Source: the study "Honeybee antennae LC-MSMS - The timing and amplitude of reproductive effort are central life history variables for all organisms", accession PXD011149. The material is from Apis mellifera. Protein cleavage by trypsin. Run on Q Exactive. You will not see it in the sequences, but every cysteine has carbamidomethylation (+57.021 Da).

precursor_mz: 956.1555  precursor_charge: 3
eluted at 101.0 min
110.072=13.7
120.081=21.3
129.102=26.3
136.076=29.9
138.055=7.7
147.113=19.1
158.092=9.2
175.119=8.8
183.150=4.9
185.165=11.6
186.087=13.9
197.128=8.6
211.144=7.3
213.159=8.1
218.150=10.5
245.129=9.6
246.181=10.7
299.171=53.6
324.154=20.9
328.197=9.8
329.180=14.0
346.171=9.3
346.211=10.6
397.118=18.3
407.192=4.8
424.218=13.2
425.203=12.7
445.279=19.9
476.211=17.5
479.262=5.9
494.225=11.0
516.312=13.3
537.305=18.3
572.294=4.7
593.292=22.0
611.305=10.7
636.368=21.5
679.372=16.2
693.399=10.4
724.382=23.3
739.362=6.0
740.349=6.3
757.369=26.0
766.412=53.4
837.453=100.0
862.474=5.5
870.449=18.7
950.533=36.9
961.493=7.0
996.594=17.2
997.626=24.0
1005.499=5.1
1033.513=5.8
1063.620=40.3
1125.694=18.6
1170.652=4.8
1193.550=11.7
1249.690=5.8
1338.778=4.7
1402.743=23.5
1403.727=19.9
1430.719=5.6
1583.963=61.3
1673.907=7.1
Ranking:
1. NAILTDEIYCPPETSVLLASYAVQAK: high, 99%
Mods: only the fixed ones
Molecular formula: C128H204N30O42S
Mass error: -0.8 ppm
Share of listed intensity explained: 57%
Bonds covered: 17 of 25
Protein match: Moesin/ezrin/radixin homolog 1 (LOC412799, A0A7M7LRJ2)
Protein positions: 120-145
Order taken from the database: N1-A2, L4-E7, P11-T14, S15-V16
Identified fragments: 129.10 (y1-H2O), 136.08 (immonium Y), 147.11 (y1), 158.09 (a2), 185.17 (int(VL-CO)), 186.09 (b2), 213.16 (int(VL)), 218.15 (y2), 299.17 (b3), 324.15 (int(PPE)), 328.20 (y3-H2O), 329.18 (y3-NH3), 346.21 (y3), 425.20 (int(PPET)), 445.28 (y4), 516.31 (y5), 611.31 (b6-NH3), 679.37 (y6), 739.36 (b7-H2O), 740.35 (b7-NH3), 757.37 (b7), 766.41 (y7), 837.45 (y8), 870.45 (b8), 950.53 (y9), 1033.51 (b9), 1063.62 (y10), 1193.55 (b10), 1249.69 (y12), 1673.91 (y16)